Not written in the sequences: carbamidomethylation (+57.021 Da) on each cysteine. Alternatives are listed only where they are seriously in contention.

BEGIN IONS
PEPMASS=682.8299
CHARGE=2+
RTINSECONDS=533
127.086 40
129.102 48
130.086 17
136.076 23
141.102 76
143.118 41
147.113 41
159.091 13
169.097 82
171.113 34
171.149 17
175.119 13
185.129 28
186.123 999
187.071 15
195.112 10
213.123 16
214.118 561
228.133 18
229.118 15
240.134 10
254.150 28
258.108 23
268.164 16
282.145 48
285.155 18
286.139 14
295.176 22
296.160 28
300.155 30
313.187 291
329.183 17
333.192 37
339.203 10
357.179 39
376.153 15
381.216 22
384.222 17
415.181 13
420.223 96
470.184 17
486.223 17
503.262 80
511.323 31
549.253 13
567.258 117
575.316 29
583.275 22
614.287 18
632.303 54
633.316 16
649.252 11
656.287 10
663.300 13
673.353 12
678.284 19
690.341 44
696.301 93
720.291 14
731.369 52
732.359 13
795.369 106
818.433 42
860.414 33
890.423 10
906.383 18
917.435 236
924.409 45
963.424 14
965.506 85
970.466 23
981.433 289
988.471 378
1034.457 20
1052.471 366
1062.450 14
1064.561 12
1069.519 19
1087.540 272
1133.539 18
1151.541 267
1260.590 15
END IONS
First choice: NVVAGEVEM[Oxidation]SWK (prob. 99%)
Modifications: oxidation on M9 | Calculated monoisotopic mass: 1363.6442 Da | Precursor mass error: +0.8 ppm | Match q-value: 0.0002 | Order not shown by the fragments: N1-V2
Interpreted peaks: 147.113 -> y1 +K, 333.192 -> y2 +W, 420.223 -> y3 +S, 567.258 -> y4 +M[Oxidation], 696.301 -> y5 +E, 795.369 -> y6 +V, 924.409 -> y7 +E, 981.433 -> y8 +G, 1052.471 -> y9 +A, 1151.541 -> y10 +V, 214.118 -> b2 +NV, 313.187 -> b3 +V, 384.222 -> b4 +A, 129.102 -> y1-H2O, 130.086 -> y1-NH3, 503.262 -> y4-CH4SO, 549.253 -> y4-H2O, 632.303 -> y5-CH4SO, 678.284 -> y5-H2O, 731.369 -> y6-CH4SO, 860.414 -> y7-CH4SO, 917.435 -> y8-CH4SO, 963.424 -> y8-H2O, 988.471 -> y9-CH4SO, 1034.457 -> y9-H2O, 1087.540 -> y10-CH4SO, 295.176 -> b3-H2O, 296.160 -> b3-NH3, 186.123 -> a2, 143.118 -> internal VA-CO, 171.113 -> internal VA, 187.071 -> internal GE, 228.133 -> internal VAG, 229.118 -> internal EV, 258.108 -> internal AGE, 286.139 -> internal GEV, 357.179 -> internal VAGE, 376.153 -> internal VEM[Oxidation], 415.181 -> internal GEVE, 159.091 -> immonium W

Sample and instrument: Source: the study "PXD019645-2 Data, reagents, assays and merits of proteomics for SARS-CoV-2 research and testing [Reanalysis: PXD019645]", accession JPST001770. The digesting enzyme was trypsin. Analysis was carried out on Orbitrap Fusion Lumos.